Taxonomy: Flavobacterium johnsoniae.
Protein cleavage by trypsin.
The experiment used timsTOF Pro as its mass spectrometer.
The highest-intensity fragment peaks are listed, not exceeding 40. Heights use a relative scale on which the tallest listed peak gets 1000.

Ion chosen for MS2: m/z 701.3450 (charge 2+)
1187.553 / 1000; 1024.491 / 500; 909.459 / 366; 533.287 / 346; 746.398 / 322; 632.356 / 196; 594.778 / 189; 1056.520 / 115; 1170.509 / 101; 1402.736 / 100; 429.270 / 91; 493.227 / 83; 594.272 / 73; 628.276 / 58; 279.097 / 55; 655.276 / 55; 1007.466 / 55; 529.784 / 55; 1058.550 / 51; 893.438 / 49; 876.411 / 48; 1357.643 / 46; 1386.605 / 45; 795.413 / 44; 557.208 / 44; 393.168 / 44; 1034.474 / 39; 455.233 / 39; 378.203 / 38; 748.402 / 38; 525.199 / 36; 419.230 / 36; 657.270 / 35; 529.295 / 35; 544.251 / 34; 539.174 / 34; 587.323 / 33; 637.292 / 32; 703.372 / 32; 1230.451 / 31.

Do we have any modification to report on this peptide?
The answer is no.

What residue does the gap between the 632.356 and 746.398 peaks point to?
The difference is 114.042, which corresponds to asparagine (N), residue mass 114.043.

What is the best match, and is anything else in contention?
TIYDYNVNMLR
Posterior probability: 0.99

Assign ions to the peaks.
533.287 -> y4; 632.356 -> y5; 746.398 -> y6; 909.459 -> y7; 455.233 -> y7++; 1024.491 -> y8; 1187.553 -> y9; 378.203 -> b3; 493.227 -> b4; 1007.466 -> y8-NH3; 279.097 -> int(YD)